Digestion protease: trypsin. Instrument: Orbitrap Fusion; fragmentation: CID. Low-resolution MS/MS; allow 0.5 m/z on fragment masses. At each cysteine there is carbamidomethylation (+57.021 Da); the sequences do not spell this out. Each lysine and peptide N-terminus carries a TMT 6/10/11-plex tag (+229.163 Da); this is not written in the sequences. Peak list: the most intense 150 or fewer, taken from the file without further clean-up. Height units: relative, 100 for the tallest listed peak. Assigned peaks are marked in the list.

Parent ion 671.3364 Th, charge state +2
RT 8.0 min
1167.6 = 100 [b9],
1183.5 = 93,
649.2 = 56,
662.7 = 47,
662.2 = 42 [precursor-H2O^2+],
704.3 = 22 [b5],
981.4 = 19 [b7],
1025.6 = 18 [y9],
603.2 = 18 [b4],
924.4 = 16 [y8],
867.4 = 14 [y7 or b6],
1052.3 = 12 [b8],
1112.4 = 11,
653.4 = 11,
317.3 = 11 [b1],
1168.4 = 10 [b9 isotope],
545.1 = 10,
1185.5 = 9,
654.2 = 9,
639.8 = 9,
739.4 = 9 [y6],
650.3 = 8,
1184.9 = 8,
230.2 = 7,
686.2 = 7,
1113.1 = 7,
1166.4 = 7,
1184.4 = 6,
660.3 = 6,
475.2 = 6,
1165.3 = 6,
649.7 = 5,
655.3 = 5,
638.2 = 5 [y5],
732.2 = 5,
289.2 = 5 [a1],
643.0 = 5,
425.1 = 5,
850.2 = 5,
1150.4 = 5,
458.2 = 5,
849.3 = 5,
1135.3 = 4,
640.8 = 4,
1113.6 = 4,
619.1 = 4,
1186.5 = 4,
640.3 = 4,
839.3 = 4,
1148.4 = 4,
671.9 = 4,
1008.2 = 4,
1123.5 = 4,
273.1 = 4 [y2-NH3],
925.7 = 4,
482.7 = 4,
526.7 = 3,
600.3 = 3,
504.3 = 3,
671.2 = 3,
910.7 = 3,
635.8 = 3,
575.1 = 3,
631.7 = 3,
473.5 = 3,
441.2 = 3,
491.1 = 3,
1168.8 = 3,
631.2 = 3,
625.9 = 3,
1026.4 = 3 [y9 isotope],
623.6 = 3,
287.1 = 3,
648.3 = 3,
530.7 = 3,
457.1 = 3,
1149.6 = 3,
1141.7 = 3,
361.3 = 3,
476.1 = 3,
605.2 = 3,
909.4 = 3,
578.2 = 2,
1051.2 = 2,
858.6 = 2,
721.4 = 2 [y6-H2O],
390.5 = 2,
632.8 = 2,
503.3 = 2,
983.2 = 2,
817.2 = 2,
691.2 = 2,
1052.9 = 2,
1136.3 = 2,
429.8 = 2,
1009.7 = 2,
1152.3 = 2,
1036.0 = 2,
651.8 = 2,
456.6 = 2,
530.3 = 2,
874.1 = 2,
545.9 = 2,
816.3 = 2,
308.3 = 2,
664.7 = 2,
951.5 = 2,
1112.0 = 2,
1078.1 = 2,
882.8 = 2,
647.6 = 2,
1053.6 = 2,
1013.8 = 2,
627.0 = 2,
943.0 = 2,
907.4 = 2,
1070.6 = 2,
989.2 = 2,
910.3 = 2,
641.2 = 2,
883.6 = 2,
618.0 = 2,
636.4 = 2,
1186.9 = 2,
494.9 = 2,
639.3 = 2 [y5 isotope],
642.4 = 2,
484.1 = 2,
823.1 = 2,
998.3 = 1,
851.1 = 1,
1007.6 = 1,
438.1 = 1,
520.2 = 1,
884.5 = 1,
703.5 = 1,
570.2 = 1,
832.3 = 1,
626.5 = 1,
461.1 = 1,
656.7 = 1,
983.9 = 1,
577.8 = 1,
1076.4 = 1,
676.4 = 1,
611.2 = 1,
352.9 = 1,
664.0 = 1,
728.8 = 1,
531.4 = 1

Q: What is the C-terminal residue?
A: R, arginine.

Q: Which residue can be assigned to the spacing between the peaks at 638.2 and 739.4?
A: They sit 101.2 apart, and that matches threonine (T) (residue mass 101.0).

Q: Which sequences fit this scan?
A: STGQTYNADR
Chance of being right: 0.99

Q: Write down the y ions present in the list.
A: y5, y6, y8 and y9.

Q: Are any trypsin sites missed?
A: Missed cleavages: none.

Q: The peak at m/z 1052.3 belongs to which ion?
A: The annotation at m/z 1052.3 is b8, which stands for the first 8 residues (STGQTYNA), charge 1+.

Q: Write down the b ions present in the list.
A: b1, b4, b5, b7, b8 and b9.